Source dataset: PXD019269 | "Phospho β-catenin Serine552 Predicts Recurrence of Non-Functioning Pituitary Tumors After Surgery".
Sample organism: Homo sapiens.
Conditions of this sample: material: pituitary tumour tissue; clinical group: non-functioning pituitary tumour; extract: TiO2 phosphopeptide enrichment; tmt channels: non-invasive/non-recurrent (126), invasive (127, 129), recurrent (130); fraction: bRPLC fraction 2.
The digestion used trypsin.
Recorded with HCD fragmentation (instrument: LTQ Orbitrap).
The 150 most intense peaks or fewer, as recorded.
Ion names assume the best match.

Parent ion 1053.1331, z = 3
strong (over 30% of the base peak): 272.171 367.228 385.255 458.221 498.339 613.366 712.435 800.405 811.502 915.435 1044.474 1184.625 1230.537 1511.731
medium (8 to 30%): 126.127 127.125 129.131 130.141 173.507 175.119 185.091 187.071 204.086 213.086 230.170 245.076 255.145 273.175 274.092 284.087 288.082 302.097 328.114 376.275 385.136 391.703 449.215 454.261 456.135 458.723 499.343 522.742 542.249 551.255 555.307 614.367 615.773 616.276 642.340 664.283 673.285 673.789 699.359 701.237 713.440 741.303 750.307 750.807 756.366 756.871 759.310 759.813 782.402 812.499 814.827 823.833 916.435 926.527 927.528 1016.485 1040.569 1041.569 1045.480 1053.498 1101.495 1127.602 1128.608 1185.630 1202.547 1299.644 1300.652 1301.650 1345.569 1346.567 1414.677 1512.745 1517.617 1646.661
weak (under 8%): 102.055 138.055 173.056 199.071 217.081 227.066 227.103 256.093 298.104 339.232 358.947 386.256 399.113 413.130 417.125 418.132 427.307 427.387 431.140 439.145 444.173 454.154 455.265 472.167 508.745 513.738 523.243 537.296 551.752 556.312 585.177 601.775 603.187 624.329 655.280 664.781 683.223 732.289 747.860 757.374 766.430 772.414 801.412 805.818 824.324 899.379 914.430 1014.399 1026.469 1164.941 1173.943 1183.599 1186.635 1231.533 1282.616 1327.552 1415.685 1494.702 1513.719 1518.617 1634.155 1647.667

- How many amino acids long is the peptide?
  It has 28 residues.

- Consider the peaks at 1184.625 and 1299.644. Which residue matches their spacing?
  Subtraction gives 115.019, which matches the residue mass of aspartate (D) (115.027).

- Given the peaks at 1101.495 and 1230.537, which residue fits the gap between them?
  The separation is 129.042, consistent with glutamate (E) at residue mass 129.043.

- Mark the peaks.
  y(1) at 175.119, y(2) at 272.171, y(3) at 385.255, y(4) at 498.339, y(5) at 613.366, y(6) at 712.435, y(7) at 811.502, y(8) at 926.527, y(9) at 1040.569, y(10) at 1127.602, y(11) at 1184.625, y(12) at 1299.644, y(13) at 1414.677, y(14) at 1511.731, y(14)²⁺ at 756.366, b(1) at 367.228, b(2) at 454.261, b(3) at 555.307, b(4) at 642.340, b(5) at 699.359, b(6) at 800.405, b(7) at 915.435, b(7)²⁺ at 458.221, b(8) at 1044.474, b(8)²⁺ at 522.742, b(9) at 1101.495, b(9)²⁺ at 551.255, b(10) at 1230.537, b(10)²⁺ at 615.773, b(11) at 1345.569, b(11)²⁺ at 673.285, b(13) at 1517.617, b(13)²⁺ at 759.310, b(14) at 1646.661, b(14)²⁺ at 823.833, b(21)²⁺ at 1173.943, y(2)-NH3 at 255.145, y(12)-NH3 at 1282.616, y(14)-NH3 at 1494.702, y(14)-NH3²⁺ at 747.860, b(3)-H2O at 537.296, b(4)-H2O at 624.329, b(6)-H2O at 782.402, b(6)-H2O²⁺ at 391.703, b(7)-H2O²⁺ at 449.215, b(8)-H2O at 1026.469, b(8)-H2O²⁺ at 513.738, b(9)-H2O²⁺ at 542.249, b(11)-H2O at 1327.552, b(11)-H2O²⁺ at 664.283, b(13)-H2O²⁺ at 750.307, b(14)-H2O²⁺ at 814.827, b(21)-H2O²⁺ at 1164.941, a(1) at 339.232, a(6) at 772.414, a(8) at 1016.485, a(10) at 1202.547, internal DG at 173.056, internal PD-CO at 185.091, internal EG at 187.071, internal TD-H2O at 199.071, internal PD at 213.086, internal TD at 217.081, internal DE-H2O at 227.066, internal EP at 227.103, internal DE at 245.076, internal DEG-H2O at 284.087, internal DGD at 288.082, internal DEG at 302.097, internal PDD at 328.114, internal PDDG at 385.136, internal EDGD at 417.125, internal DEGE at 431.140, internal PDDGS at 472.167, E immonium at 102.055, whole tag at 230.170, reporter at 126.127, reporter at 127.125, reporter at 129.131, reporter at 130.141, y(2)+i at 273.175, y(3)+i at 386.256, b(2)+i at 455.265, b(7)²⁺+i at 458.723, y(4)+i at 499.343, b(8)²⁺+i at 523.243, b(9)²⁺+i at 551.752, b(3)+i at 556.312, y(5)+i at 614.367, b(10)²⁺+i at 616.276, b(11)-H2O²⁺+i at 664.781, b(11)²⁺+i at 673.789, y(6)+i at 713.440, b(13)-H2O²⁺+i at 750.807, y(14)²⁺+i at 756.871, y(14)²⁺+2i at 757.374, b(13)²⁺+i at 759.813, b(6)+i at 801.412, y(7)+i at 812.499, b(7)+i at 916.435, y(8)+i at 927.528, y(9)+i at 1041.569, b(8)+i at 1045.480, y(10)+i at 1128.608, y(11)+i at 1185.630, y(11)+2i at 1186.635, b(10)+i at 1231.533, y(12)+i at 1300.652, y(12)+2i at 1301.650, b(11)+i at 1346.567, y(13)+i at 1415.685, y(14)+i at 1512.745, b(13)+i at 1518.617, b(14)+i at 1647.667

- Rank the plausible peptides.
  [TMT6plex]-HSTSGTDEGEDGDEPDDGSNDVVDLLPR
Match probability: 0.99

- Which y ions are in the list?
  y1, y2, y3, y4, y5, y6, y7, y8, y9, y10, y11, y12, y13 and y14.

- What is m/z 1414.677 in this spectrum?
  The ion y(13) accounts for m/z 1414.677: the last 13 residues (DDGSNDVVDLLPR), charge 1+.

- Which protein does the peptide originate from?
  Cytoskeleton-associated protein 5 (CKAP5, Q14008), residues 827 to 854.

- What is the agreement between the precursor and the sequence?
  Compared with the calculated m/z (1053.1341), the error amounts to -1.0 ppm.